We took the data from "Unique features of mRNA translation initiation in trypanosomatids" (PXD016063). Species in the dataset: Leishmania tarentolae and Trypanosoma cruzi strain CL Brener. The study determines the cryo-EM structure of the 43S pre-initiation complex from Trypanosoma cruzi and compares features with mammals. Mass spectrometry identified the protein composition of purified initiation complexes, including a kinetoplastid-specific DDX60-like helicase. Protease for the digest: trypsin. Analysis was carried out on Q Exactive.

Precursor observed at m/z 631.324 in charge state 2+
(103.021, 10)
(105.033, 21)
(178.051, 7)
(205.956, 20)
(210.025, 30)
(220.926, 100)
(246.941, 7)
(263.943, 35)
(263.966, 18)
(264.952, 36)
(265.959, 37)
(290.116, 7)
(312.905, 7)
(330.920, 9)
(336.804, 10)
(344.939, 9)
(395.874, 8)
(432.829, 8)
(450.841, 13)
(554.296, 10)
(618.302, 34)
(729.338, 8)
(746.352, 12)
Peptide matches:
1. MGTLLQPM(+15.99)AQR (90%)
Elemental formula: C52H92N16O16S2 | Theoretical neutral mass: 1260.6319 Da | Cleavages seen: 3 of 10 | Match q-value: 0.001 | Measured neutral mass: 1260.633 Da | Order taken from the database: M1-T3, P7-R11
Ion assignments:
m/z 618.302: y5+
m/z 746.352: y6+
m/z 729.338: y6-NH3+
m/z 290.116: b3+